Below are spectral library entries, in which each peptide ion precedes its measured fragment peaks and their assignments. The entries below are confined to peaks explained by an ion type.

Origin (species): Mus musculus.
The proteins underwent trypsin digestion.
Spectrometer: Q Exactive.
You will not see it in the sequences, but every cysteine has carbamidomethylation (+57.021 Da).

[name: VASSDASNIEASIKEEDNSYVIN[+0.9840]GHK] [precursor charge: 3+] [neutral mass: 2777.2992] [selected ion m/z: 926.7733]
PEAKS
110.0716, 16 [imm. H];
129.1023, 29 [y1-18];
143.1179, 75 [a2];
159.0766, 9 [int AS];
171.1127, 74 [b2];
195.0876, 12 [int GH];
240.1343, 9 [b3-18];
258.1445, 14 [b3];
272.0875, 9 [int SSD-18];
284.1716, 13 [y2];
290.0980, 13 [int SSD];
341.1925, 49 [y3];
361.1335, 13 [int ASSD];
438.2081, 13 [y4-18];
456.2195, 100 [y4];
569.3042, 42 [y5];
668.3749, 24 [y6];
831.4451, 15 [y7];
902.9435, 10 [y16(2+)];
918.4662, 15 [y8];
958.4583, 14 [y17-18(2+)];
1024.0032, 15 [y18(2+)];
1032.5115, 30 [y9];
1147.5342, 14 [y10];
1160.0453, 15 [y21(2+)];
1217.5707, 9 [y22(2+)];
1276.5876, 25 [y11];
1405.6345, 18 [y12];
1533.7148, 45 [y13];
1933.9182, 52 [y17];
2161.0325, 21 [y19];
2248.0916, 54 [y20];
2301.0889, 13 [y21-18];
2416.1125, 18 [y22-18];
2434.1111, 25 [y22];
2521.1519, 32 [y23];
2590.1846, 21 [y24-18];
2608.2102, 46 [y24]
Estimated probability: 99%

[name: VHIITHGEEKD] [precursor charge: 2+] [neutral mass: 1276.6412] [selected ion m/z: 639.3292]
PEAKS
110.0716, 52 [imm. H];
237.1330, 91 [b2];
262.1371, 15 [y2];
350.2159, 26 [b3];
391.1771, 34 [y3];
630.3266, 15 [parent-18(2+)];
714.3070, 29 [y6];
815.3408, 32 [y7];
928.4318, 68 [y8];
1041.5187, 100 [y9]
Estimated probability: 99%

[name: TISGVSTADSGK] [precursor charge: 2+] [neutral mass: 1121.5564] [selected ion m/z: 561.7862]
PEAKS
129.1022, 27 [y1-18];
130.0863, 12 [y1-17];
147.1125, 21 [y1];
173.1283, 8 [int IS-28];
187.1438, 100 [a2];
201.1229, 7 [int IS];
204.1339, 6 [y2];
215.1385, 16 [b2];
240.1337, 3 [int ISG-18];
244.1297, 6 [int SGV];
258.1454, 5 [int ISG];
284.1594, 5 [b3-18];
291.1652, 13 [y3];
302.1697, 10 [b3];
406.1919, 12 [y4];
477.2288, 8 [y5];
578.2763, 6 [y6];
665.3074, 25 [y7];
764.3740, 4 [y8];
821.3928, 10 [y9];
890.4218, 6 [y10-18];
908.4319, 60 [y10]
Estimated probability: 99%